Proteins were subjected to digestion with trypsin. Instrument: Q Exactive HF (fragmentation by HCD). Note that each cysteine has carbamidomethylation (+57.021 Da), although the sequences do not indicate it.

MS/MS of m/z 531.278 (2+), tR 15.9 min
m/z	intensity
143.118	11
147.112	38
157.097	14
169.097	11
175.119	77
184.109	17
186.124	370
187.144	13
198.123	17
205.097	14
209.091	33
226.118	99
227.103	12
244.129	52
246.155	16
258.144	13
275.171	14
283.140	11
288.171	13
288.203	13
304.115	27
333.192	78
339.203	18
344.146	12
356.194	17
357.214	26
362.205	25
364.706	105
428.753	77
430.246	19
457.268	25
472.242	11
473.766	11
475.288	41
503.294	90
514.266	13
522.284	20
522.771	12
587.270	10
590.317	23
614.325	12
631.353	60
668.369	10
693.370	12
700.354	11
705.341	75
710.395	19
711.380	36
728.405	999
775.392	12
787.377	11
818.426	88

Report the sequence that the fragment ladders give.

The 2+ precursor ion, m/z 531.278, has neutral mass 1060.541 Da.

y series from the C-terminal end, starting value H2O + H+ (19.018):
y1 147.112: +128.094 = K
y2 275.171: +128.059 = Q
y3 362.205: +87.034 = S
y4 475.288: +113.083 = L/I
y5 590.317: +115.029 = D
y6 705.341: +115.024 = D
y7 818.426: +113.085 = L/I
What is left from the last y ion to MH+: 243.12 = possibly D + K, or R + S

b series, read from the N-terminus, beginning at a proton (1.007):
b2 244.129: +243.122 = possibly D + K, or R + S
b3 357.214: +113.085 = L/I
b4 472.242: +115.028 = D
b5 587.270: +115.028 = D
b6 700.354: +113.084 = L/I
b7 787.377: +87.023 = S
Remainder from the last b ion to MH+ minus water: 256.16 = possibly K + Q

That gives <243.122>LDDLSQK; these steps do not settle the rest. Any L could be I.

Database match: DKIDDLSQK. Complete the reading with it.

DK accounts for the 243.122 gap (calc. 243.122).
The whole peptide comes to 1060.540 Da, against 1060.541 measured.

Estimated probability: 99%
Interpreted peaks:
- 147.112: y1
- 226.118: b2-18
- 227.103: b2-17
- 244.129: b2
- 258.144: y2-17
- 275.171: y2
- 339.203: b3-18
- 344.146: internal-IDD
- 357.214: b3
- 362.205: y3
- 472.242: b4
- 473.766: y8^2+
- 475.288: y4
- 522.771: precursor-17^2+
- 587.270: b5
- 590.317: y5
- 700.354: b6
- 705.341: y6
- 787.377: b7
- 818.426: y7